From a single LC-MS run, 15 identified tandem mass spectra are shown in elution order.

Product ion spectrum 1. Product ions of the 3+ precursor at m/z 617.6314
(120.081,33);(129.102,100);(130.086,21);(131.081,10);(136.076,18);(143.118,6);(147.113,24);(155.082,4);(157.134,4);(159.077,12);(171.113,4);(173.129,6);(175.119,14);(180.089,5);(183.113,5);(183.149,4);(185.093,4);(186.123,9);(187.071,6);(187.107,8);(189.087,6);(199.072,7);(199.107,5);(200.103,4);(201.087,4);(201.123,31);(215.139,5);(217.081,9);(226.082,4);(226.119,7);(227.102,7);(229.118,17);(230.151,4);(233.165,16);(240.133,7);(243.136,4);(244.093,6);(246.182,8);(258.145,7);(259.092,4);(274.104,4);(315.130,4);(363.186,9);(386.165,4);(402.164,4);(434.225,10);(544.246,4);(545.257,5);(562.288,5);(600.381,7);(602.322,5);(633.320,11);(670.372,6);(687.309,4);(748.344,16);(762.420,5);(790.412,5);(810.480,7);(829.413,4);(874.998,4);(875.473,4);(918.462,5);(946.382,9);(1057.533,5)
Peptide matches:
  IFGKNEDEGLDAQASEK 0.90
Formula: C78H123N21O31
Theoretical neutral mass: 1849.8694 Da
Error: +1.6 ppm
Share of listed intensity explained: 45%
Ion assignments:
147.113,y(1)
363.186,y(3)
434.225,y(4)
562.288,y(5)
633.320,y(6)
748.344,y(7)
918.462,y(9)
129.102,y(1)-H2O
130.086,y(1)-NH3
258.145,y(2)-H2O
545.257,y(5)-NH3
233.165,a(2)
315.130,int. DAQ
386.165,int. DAQA
120.081,F immonium

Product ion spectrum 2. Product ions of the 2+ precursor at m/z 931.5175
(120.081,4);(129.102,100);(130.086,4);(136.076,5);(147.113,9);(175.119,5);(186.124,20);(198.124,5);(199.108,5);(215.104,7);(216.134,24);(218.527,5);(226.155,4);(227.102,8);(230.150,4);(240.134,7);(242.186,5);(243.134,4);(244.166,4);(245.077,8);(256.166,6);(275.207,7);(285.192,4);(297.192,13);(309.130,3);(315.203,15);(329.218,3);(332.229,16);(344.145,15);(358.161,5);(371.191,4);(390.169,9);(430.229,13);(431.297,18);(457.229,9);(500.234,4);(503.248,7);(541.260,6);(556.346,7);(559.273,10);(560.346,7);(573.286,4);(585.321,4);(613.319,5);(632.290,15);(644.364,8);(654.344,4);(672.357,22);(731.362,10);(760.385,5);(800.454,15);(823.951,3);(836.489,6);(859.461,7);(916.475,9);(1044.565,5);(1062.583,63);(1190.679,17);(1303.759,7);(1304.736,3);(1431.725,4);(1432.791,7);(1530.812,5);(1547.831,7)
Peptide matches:
  SKVDELKPEYLEVGKK 0.99
Formula: C84H140N20O27
Theoretical neutral mass: 1861.0197 Da
Error: +0.4 ppm
Share of listed intensity explained: 85%
Ion assignments:
147.113,y(1)
275.207,y(2)
332.229,y(3)
431.297,y(4)
560.346,y(5)
836.489,y(7)
1062.583,y(9)
1190.679,y(10)
1303.759,y(11)
1547.831,y(13)
823.951,y(14) 2+
216.134,b(2)
315.203,b(3)
430.229,b(4)
559.273,b(5)
672.357,b(6)
800.454,b(7)
1431.725,b(12)
1530.812,b(13)
129.102,y(1)-H2O
130.086,y(1)-NH3
1044.565,y(9)-H2O
198.124,b(2)-H2O
199.108,b(2)-NH3
297.192,b(3)-H2O
541.260,b(5)-H2O
654.344,b(6)-H2O
644.364,a(6)
186.124,int. GK
215.104,int. VD
226.155,int. KP
227.102,int. PE
242.186,int. LK
243.134,int. EL
245.077,int. DE
285.192,int. VGK
344.145,int. VDE
358.161,int. DEL
390.169,int. PEY
457.229,int. VDEL
503.248,int. PEYL
632.290,int. PEYLE
731.362,int. PEYLEV
136.076,Y immonium

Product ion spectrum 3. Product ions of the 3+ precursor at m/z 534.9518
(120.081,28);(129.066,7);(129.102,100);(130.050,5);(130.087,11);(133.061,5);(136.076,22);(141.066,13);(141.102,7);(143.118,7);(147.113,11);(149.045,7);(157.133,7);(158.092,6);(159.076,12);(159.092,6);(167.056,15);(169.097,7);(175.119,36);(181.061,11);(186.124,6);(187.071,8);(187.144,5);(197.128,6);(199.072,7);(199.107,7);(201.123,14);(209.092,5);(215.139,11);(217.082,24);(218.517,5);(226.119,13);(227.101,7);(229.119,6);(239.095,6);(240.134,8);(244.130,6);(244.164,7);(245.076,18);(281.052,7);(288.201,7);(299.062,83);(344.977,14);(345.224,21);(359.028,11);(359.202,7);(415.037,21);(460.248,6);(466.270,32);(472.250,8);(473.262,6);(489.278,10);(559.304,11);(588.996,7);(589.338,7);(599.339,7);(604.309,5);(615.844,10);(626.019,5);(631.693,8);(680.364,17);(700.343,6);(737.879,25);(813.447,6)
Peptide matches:
  KDELADTTLRDVAR 0.99
Formula: C66H115N21O25
Theoretical neutral mass: 1601.8373 Da
Error: -2.3 ppm
Share of listed intensity explained: 23%
Ion assignments:
175.119,y(1)
345.224,y(3)
460.248,y(4)
466.270,y(8) 2+
559.304,y(10) 2+
615.844,y(11) 2+
680.364,y(12) 2+
737.879,y(13) 2+
244.130,b(2)
158.092,y(1)-NH3
226.119,b(2)-H2O
227.101,b(2)-NH3

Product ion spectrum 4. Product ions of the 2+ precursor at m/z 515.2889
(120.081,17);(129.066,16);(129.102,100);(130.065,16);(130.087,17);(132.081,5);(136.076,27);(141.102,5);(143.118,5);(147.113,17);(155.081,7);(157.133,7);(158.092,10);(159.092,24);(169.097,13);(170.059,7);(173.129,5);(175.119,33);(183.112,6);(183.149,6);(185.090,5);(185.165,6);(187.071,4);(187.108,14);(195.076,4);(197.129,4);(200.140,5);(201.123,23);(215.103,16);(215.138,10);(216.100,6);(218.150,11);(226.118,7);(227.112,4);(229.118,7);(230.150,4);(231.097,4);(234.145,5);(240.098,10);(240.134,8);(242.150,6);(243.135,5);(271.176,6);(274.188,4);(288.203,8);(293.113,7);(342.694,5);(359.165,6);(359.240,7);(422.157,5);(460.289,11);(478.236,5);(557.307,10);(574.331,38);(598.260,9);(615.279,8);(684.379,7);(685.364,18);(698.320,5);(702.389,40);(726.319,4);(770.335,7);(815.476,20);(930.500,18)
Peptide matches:
  VDIQNTALR 0.99
Formula: C43H76N14O15
Theoretical neutral mass: 1028.5615 Da
Error: +1.7 ppm
Share of listed intensity explained: 35%
Ion assignments:
175.119,y(1)
288.203,y(2)
359.240,y(3)
460.289,y(4)
574.331,y(5)
702.389,y(6)
815.476,y(7)
930.500,y(8)
215.103,b(2)
158.092,y(1)-NH3
271.176,y(2)-NH3
557.307,y(5)-NH3
684.379,y(6)-H2O
685.364,y(6)-NH3
342.694,y(6)-H2O 2+
187.108,a(2)

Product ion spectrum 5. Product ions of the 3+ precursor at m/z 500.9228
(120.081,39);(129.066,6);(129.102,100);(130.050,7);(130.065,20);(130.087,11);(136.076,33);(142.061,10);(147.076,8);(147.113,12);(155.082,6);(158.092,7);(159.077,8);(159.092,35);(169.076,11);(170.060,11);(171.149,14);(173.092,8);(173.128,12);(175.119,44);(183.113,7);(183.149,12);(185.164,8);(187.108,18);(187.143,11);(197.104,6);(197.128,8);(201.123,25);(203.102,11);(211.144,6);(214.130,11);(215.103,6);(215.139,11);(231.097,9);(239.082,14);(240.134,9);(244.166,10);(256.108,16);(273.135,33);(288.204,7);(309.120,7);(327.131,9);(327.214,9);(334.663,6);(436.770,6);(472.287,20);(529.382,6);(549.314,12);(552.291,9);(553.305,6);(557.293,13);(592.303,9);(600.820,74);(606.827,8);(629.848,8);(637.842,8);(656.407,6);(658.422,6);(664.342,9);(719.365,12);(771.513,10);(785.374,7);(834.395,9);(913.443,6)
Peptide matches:
  NWPIRDSSEQIR 0.99
Formula: C64H101N21O21
Theoretical neutral mass: 1499.7481 Da
Error: -1.0 ppm
Share of listed intensity explained: 26%
Ion assignments:
175.119,y(1)
288.204,y(2)
719.365,y(6)
834.395,y(7)
552.291,y(9) 2+
600.820,y(10) 2+
158.092,y(1)-NH3
592.303,y(10)-NH3 2+
273.135,a(2)
159.092,W immonium

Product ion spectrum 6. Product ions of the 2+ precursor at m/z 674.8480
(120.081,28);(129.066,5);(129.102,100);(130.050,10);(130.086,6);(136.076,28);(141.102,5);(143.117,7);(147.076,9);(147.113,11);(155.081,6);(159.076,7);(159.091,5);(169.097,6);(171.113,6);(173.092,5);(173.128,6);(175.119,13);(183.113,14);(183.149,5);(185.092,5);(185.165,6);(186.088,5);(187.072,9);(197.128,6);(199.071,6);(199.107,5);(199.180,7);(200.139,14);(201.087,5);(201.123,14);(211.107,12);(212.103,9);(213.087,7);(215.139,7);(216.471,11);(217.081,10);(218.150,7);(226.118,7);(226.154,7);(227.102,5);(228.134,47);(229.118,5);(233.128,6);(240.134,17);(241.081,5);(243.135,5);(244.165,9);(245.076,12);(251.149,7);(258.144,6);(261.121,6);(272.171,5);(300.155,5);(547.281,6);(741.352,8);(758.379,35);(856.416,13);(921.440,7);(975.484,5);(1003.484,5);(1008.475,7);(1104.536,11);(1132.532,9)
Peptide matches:
  LNISYPNNGTQK 0.99
Formula: C58H93N17O20
Theoretical neutral mass: 1347.6783 Da
Error: +2.3 ppm
Share of listed intensity explained: 44%
Ion assignments:
147.113,y(1)
547.281,y(5)
758.379,y(7)
921.440,y(8)
1008.475,y(9)
228.134,b(2)
129.102,y(1)-H2O
130.086,y(1)-NH3
258.144,y(2)-NH3
741.352,y(7)-NH3
1104.536,y(10)-NH3
211.107,b(2)-NH3
200.139,a(2)
136.076,Y immonium

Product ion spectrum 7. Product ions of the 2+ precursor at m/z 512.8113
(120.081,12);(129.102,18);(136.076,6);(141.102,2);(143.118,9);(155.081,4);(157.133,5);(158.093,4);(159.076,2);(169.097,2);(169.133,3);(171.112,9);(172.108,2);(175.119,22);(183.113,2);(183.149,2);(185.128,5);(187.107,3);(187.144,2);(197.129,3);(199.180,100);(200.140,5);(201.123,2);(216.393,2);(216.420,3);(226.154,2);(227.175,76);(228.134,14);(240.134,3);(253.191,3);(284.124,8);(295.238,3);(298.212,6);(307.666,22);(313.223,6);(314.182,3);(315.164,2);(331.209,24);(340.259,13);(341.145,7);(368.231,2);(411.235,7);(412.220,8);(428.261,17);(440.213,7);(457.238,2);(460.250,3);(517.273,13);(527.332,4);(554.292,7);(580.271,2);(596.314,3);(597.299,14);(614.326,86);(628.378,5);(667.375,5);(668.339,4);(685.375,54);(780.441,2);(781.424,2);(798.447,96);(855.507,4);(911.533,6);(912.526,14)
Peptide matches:
  IILAPGEGVR 0.99
Formula: C46H81N13O13
Theoretical neutral mass: 1023.6077 Da
Error: +0.4 ppm
Share of listed intensity explained: 68%
Ion assignments:
175.119,y(1)
331.209,y(3)
460.250,y(4)
517.273,y(5)
614.326,y(6)
307.666,y(6) 2+
798.447,y(8)
911.533,y(9)
227.175,b(2)
340.259,b(3)
158.093,y(1)-NH3
314.182,y(3)-NH3
596.314,y(6)-H2O
597.299,y(6)-NH3
668.339,y(7)-NH3
780.441,y(8)-H2O
781.424,y(8)-NH3
199.180,a(2)
141.102,int. AP-CO
155.081,int. PG
157.133,int. LA-CO
169.097,int. AP
185.128,int. LA
284.124,int. PGE
298.212,int. ILA
341.145,int. PGEG
440.213,int. PGEGV

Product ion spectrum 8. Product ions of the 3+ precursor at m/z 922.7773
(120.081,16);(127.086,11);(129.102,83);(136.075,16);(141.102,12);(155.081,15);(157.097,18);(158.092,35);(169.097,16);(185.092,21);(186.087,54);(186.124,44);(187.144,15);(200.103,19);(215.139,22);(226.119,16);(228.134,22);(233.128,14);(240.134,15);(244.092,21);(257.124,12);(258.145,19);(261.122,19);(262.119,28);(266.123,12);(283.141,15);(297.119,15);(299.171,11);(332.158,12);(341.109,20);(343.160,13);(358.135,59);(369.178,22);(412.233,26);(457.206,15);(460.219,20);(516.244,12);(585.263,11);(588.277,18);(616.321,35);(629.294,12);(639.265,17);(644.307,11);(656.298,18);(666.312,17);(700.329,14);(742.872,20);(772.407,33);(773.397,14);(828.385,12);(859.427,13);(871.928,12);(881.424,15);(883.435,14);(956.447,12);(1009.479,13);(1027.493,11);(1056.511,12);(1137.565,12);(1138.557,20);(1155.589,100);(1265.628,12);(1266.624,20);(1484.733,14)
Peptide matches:
  NAGDVQAPSPSPYAQQPGTQGVGFHQK 0.90
Formula: C120H180N36O40
Theoretical neutral mass: 2765.3158 Da
Error: -2.1 ppm
Share of listed intensity explained: 77%
Ion assignments:
412.233,y(3)
616.321,y(5)
772.407,y(7)
1155.589,y(11)
871.928,y(16) 2+
186.087,b(2)
358.135,b(4)
457.206,b(5)
585.263,b(6)
656.298,b(7)
129.102,y(1)-H2O
258.145,y(2)-NH3
883.435,y(8)-NH3
1137.565,y(11)-H2O
1138.557,y(11)-NH3
1265.628,y(12)-H2O
1266.624,y(12)-NH3
341.109,b(4)-NH3
639.265,b(7)-NH3
158.092,a(2)
127.086,int. PG-CO
141.102,int. AP-CO
155.081,int. PG
157.097,int. GV
169.097,int. AP
185.092,int. PS
200.103,int. QA
226.119,int. QP
228.134,int. VQ
233.128,int. PY-CO
244.092,int. AGD
257.124,int. QQ
261.122,int. PY
266.123,int. HQ
283.141,int. QPG
299.171,int. VQA
332.158,int. PYA
343.160,int. DVQ
369.178,int. PSPS
460.219,int. PYAQ
516.244,int. PSPYA
588.277,int. PYAQQ
629.294,int. PSPSPY
644.307,int. PSPYAQ
120.081,F immonium
136.075,Y immonium

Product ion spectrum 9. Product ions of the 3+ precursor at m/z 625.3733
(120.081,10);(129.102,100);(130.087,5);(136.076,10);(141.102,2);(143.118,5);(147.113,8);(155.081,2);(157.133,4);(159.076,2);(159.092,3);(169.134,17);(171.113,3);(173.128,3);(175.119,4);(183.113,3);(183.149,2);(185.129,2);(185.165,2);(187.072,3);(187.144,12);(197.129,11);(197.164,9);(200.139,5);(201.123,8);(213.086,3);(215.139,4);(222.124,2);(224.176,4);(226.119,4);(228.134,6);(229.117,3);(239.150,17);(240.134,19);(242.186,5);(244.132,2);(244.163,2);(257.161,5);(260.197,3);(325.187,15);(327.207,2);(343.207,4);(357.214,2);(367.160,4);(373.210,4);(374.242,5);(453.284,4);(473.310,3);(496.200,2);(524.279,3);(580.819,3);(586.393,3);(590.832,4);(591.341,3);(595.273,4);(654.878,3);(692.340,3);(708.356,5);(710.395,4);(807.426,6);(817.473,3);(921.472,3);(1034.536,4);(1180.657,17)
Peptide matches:
  KIPVQKPGPDEVLVNIK 0.99
Formula: C86H148N22O24
Theoretical neutral mass: 1873.1037 Da
Error: -3.0 ppm
Share of listed intensity explained: 39%
Ion assignments:
147.113,y(1)
260.197,y(2)
374.242,y(3)
473.310,y(4)
586.393,y(5)
1180.657,y(11)
590.832,y(11) 2+
654.878,y(12) 2+
242.186,b(2)
129.102,y(1)-H2O
130.087,y(1)-NH3
357.214,y(3)-NH3
710.395,y(13)-NH3 2+
224.176,b(2)-H2O

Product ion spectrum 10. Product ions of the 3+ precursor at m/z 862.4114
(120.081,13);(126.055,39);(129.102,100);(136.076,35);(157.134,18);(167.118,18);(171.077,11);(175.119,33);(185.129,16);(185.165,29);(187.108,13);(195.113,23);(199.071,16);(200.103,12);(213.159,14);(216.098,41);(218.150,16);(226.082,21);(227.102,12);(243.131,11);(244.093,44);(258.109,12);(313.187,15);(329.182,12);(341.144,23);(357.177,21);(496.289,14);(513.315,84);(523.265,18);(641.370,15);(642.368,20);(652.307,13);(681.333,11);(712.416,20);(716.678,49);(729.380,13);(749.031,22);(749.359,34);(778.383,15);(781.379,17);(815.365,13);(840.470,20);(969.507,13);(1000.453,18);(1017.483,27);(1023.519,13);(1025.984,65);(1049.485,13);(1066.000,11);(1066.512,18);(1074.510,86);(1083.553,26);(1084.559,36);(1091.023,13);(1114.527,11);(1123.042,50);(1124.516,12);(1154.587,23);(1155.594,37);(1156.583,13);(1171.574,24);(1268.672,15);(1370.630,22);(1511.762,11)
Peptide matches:
  NEPPPPSQRPDQLENAYEQYGR 0.90
Formula: C111H165N33O39
Theoretical neutral mass: 2584.1942 Da
Error: +7.0 ppm
Share of listed intensity explained: 42%
Ion assignments:
175.119,y(1)
523.265,y(4)
652.307,y(5)
815.365,y(6)
1000.453,y(8)
1370.630,y(11)
1025.984,y(17) 2+
1074.510,y(18) 2+
1123.042,y(19) 2+
749.031,y(19) 3+
1171.574,y(20) 2+
781.379,y(20) 3+
244.093,b(2)
341.144,b(3)
1017.483,y(17)-NH3 2+
1066.000,y(18)-NH3 2+
1114.527,y(19)-NH3 2+
226.082,b(2)-H2O
216.098,a(2)
357.177,int. DQL
681.333,int. PSQRPD
136.076,Y immonium
749.359,y(19) 3+ 13C

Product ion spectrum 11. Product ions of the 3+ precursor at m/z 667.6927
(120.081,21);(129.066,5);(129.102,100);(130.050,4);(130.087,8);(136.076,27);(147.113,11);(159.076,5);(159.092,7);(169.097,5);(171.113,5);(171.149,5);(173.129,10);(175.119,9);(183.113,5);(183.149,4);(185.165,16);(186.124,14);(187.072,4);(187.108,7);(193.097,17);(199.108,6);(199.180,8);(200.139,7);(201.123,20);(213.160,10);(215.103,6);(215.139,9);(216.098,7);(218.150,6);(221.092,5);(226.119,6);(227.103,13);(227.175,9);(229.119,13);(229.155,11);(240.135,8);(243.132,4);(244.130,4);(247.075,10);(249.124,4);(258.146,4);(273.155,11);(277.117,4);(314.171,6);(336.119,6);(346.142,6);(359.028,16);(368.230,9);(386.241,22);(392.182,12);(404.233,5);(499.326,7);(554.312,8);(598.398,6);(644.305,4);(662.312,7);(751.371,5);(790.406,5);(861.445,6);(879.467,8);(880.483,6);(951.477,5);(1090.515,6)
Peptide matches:
  SGKIIVVDVNDAKEEWAK 0.99
Formula: C89H145N23O29
Theoretical neutral mass: 2000.0579 Da
Error: -0.8 ppm
Share of listed intensity explained: 40%
Ion assignments:
147.113,y(1)
218.150,y(2)
404.233,y(3)
662.312,y(5)
790.406,y(6)
861.445,y(7)
1090.515,y(9)
273.155,b(3)
386.241,b(4)
499.326,b(5)
598.398,b(6)
129.102,y(1)-H2O
130.087,y(1)-NH3
200.139,y(2)-H2O
201.123,y(2)-NH3
644.305,y(5)-H2O
368.230,b(4)-H2O
314.171,int. VVD
159.092,W immonium

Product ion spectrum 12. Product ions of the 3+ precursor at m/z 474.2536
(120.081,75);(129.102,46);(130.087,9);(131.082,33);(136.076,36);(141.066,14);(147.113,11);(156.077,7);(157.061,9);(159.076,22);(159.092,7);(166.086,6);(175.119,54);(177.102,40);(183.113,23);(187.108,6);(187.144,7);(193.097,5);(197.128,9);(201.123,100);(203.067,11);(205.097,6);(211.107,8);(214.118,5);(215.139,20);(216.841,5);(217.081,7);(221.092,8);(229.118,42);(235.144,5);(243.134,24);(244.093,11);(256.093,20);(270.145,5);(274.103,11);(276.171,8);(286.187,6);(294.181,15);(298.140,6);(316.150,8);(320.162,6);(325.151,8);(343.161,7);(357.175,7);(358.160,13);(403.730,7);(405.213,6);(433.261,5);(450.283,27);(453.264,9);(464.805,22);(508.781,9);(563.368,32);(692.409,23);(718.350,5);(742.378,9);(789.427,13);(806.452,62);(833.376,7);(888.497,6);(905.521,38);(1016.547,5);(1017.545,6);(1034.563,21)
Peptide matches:
  ASDLEVNELFKR 0.99
Formula: C62H101N17O21
Theoretical neutral mass: 1419.7358 Da
Error: +2.2 ppm
Share of listed intensity explained: 70%
Ion assignments:
175.119,y(1)
450.283,y(3)
563.368,y(4)
692.409,y(5)
806.452,y(6)
403.730,y(6) 2+
905.521,y(7)
453.264,y(7) 2+
1034.563,y(8)
159.076,b(2)
274.103,b(3)
286.187,y(2)-NH3
433.261,y(3)-NH3
789.427,y(6)-NH3
888.497,y(7)-NH3
1016.547,y(8)-H2O
1017.545,y(8)-NH3
508.781,y(8)-H2O 2+
141.066,b(2)-H2O
256.093,b(3)-H2O
131.082,a(2)
201.123,int. DL-CO
203.067,int. SD
214.118,int. VN
215.139,int. LE-CO
229.118,int. DL
243.134,int. LE
244.093,int. NE
276.171,int. FK
298.140,int. SDL-H2O
316.150,int. SDL
325.151,int. EVN-H2O
343.161,int. EVN
357.175,int. NEL
358.160,int. DLE
120.081,F immonium

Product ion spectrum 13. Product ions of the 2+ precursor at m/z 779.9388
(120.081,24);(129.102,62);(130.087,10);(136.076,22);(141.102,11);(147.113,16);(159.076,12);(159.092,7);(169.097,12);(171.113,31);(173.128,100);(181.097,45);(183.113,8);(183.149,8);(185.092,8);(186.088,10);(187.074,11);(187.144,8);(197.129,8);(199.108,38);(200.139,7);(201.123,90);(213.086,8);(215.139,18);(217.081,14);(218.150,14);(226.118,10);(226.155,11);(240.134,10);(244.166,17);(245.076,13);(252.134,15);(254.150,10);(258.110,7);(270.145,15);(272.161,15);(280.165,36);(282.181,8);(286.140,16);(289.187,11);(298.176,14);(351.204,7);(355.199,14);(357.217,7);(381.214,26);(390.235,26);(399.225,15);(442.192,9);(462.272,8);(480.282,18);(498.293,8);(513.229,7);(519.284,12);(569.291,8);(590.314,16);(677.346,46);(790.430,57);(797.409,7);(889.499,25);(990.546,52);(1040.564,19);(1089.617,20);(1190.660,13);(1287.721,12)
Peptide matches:
  SIAPTVTVISAETAAK 0.99
Formula: C68H119N17O24
Theoretical neutral mass: 1557.8614 Da
Error: +1.1 ppm
Share of listed intensity explained: 72%
Ion assignments:
147.113,y(1)
218.150,y(2)
289.187,y(3)
390.235,y(4)
590.314,y(6)
677.346,y(7)
790.430,y(8)
889.499,y(9)
990.546,y(10)
1089.617,y(11)
1190.660,y(12)
1287.721,y(13)
201.123,b(2)
272.161,b(3)
129.102,y(1)-H2O
130.087,y(1)-NH3
200.139,y(2)-H2O
183.113,b(2)-H2O
254.150,b(3)-H2O
351.204,b(4)-H2O
173.128,a(2)
244.166,a(3)
141.102,int. AP-CO
159.076,int. SA
169.097,int. AP
171.113,int. PT-CO
181.097,int. PT-H2O
199.108,int. PT
252.134,int. APT-H2O
270.145,int. APT
280.165,int. PTV-H2O
282.181,int. IAP
298.176,int. PTV
399.225,int. PTVT
498.293,int. PTVTV

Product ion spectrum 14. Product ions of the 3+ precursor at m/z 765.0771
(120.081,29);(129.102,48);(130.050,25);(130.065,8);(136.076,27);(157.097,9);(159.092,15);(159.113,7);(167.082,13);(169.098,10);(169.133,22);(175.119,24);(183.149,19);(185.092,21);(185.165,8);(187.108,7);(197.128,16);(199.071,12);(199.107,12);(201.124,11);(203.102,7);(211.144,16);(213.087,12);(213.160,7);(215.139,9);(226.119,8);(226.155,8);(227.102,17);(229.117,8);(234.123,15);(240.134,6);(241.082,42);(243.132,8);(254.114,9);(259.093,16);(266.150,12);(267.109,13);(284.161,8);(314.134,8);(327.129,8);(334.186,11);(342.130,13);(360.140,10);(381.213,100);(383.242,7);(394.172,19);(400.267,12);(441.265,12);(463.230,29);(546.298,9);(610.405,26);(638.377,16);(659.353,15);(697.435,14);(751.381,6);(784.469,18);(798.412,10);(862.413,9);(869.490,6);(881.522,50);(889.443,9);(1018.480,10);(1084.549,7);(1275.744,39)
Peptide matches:
  [+42.0106]-SETPVPVHEPPSLPSSPLPKR 0.99
Formula: C103H165N27O32
Theoretical neutral mass: 2292.2114 Da
Error: -0.8 ppm
Share of listed intensity explained: 39%
Ion assignments:
175.119,y(1)
400.267,y(3)
610.405,y(5)
697.435,y(6)
784.469,y(7)
881.522,y(8)
441.265,y(8) 2+
1275.744,y(12)
638.377,y(12) 2+
869.490,y(16) 2+
130.050,b(1)
259.093,b(2)
360.140,b(3)
889.443,b(8)
1018.480,b(9)
383.242,y(3)-NH3
241.082,b(2)-H2O
342.130,b(3)-H2O
334.186,int. PVH
463.230,int. PVHE
659.353,int. PVPVHE

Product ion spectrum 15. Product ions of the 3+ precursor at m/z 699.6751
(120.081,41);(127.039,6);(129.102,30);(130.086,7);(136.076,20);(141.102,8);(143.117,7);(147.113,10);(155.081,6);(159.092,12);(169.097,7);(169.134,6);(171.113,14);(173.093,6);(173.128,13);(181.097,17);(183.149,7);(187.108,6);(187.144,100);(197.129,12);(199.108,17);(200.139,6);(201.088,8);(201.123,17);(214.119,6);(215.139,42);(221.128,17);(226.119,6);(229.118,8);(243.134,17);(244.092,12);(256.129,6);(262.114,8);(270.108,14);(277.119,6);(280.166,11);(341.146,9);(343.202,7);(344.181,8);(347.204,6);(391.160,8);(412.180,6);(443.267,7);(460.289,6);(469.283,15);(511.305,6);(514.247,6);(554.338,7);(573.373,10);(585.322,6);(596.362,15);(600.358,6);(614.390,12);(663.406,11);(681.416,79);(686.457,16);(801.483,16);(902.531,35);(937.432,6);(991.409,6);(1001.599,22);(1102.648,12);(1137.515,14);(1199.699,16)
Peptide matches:
  TLELFNEIAEDREQFDK 0.90
Formula: C92H141N23O33
Theoretical neutral mass: 2096.0062 Da
Error: -1.3 ppm
Share of listed intensity explained: 31%
Ion assignments:
147.113,y(1)
937.432,y(7)
1137.515,y(9)
215.139,b(2)
344.181,b(3)
129.102,y(1)-H2O
130.086,y(1)-NH3
197.129,b(2)-H2O
187.144,a(2)
391.160,int. FNE
120.081,F immonium

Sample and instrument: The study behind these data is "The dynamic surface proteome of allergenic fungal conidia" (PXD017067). Sample details: organism: Alternaria alternata; material: resting conidia. Proteolysis: trypsin. The spectra were recorded on Q Exactive.